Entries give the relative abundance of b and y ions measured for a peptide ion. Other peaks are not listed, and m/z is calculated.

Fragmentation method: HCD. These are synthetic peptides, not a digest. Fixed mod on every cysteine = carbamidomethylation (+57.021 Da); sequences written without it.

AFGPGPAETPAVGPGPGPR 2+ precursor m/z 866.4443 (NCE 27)
219.113 1 b2
272.172 1 y2
276.134 2 b3
373.187 1 b4
426.246 2 y4
430.208 7 b5
483.267 1 y5
503.277 1 y11 2+
527.261 2 b6
580.320 6 y6
598.298 5 b7
637.342 21 y7
651.844 14 y14 2+
680.354 4 y15 2+
727.341 7 b8
728.881 98 y16 2+
736.410 5 y8
757.392 100 y17 2+
807.447 2 y9
828.389 8 b9
830.926 5 y18 2+
904.500 52 y10
996.479 1 b11
1005.548 23 y11
1095.547 5 b12
1134.590 14 y12
1152.568 1 b13
1205.627 3 y13
1302.680 18 y14
1306.643 1 b15
1359.702 8 y15
1456.754 1 y16
1513.776 1 y17

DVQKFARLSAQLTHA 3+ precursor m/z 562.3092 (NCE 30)
215.103 40 b2
227.114 57 y2
328.162 13 y3
343.161 22 b3
423.235 10 b7 2+
498.783 13 y9 2+
523.293 28 b9 2+
534.301 35 y10 2+
607.836 100 y11 2+
622.841 39 b11 2+
671.883 94 y12 2+
679.383 16 b12 2+
729.907 30 b13 2+
735.912 75 y13 2+

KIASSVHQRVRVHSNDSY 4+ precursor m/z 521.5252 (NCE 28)
182.081 46 y1
242.186 2 b2
269.113 9 y2
529.306 2 b14 3+
567.320 7 b15 3+
605.663 52 b16 3+
614.638 6 y16 3+
634.673 100 b17 3+
652.333 5 y17 3+

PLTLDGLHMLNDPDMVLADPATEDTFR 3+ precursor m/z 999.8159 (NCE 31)
175.119 4 y1
211.144 11 b2
312.192 8 b3
322.187 1 y2
423.235 10 y3
424.237 3 b8 2+
425.276 2 b4
468.725 14 y8 2+
489.758 1 b9 2+
526.238 2 y9 2+
538.262 4 y4
540.303 7 b5
546.299 1 b10 2+
597.324 1 b6
603.321 3 b11 2+
660.834 19 b12 2+
667.305 5 y5
709.361 2 b13 2+
710.408 2 b7
766.874 71 b14 2+
768.352 11 y6
832.395 20 b15 2+
839.389 7 y7
839.393 7 y15 2+
847.467 5 b8
881.929 8 b16 2+
936.442 100 y8
978.508 6 b9
1031.503 1 b19 2+
1051.469 29 y9
1091.592 6 b10
1122.506 37 y10
1205.635 7 b11
1235.590 29 y11
1320.662 17 b12
1334.659 6 y12
1465.699 2 y13
1532.741 5 b14
1663.782 4 b15
1677.779 2 y15
1762.850 2 b16

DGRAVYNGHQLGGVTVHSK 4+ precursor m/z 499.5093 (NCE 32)
147.113 48 y1
234.145 28 y2
286.164 17 y5 2+
371.204 48 y3
423.543 9 b12 3+
470.272 28 y4
475.573 10 b14 3+
485.728 29 b9 2+
499.592 26 y14 3+
549.757 85 b10 2+
571.320 83 y5
606.299 24 b11 2+
616.975 8 b18 3+
634.810 51 b12 2+
662.326 13 b6
663.321 100 b13 2+
667.352 12 y13 2+
712.855 31 b14 2+
763.379 10 b15 2+
776.369 9 b7
784.431 17 y8
833.390 20 b8
970.449 17 b9

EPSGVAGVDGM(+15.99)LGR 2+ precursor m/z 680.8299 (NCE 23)
175.119 2 y1
227.103 1 b2
232.140 9 y2
314.135 1 b3
345.224 5 y3
371.156 1 b4
446.221 2 y9 2+
470.225 9 b5
492.260 1 y4
495.755 3 y10 2+
524.266 8 y11 2+
541.262 7 b6
549.281 13 y5
567.782 10 y12 2+
598.283 2 b7
616.309 6 y13 2+
664.308 46 y6
697.352 4 b8
763.377 11 y7
812.378 3 b9
820.398 82 y8
891.435 100 y9
990.504 4 y10
1047.525 3 y11
1134.557 4 y12

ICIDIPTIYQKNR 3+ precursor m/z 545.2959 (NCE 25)
175.119 1 y1
273.161 1 y4 2+
274.122 37 b2
289.162 1 y2
354.693 3 y5 2+
387.206 3 b3
411.235 1 y6 2+
417.257 2 y3
461.759 1 y7 2+
502.233 5 b4
510.285 40 y8 2+
566.827 19 y9 2+
615.317 2 b5
624.341 36 y10 2+
680.883 100 y11 2+
708.379 7 y5
760.898 50 y12 2+
813.417 1 b7
821.463 2 y6
922.510 2 y7
926.502 1 b8
1019.563 14 y8
1132.647 1 y9
1247.674 1 y10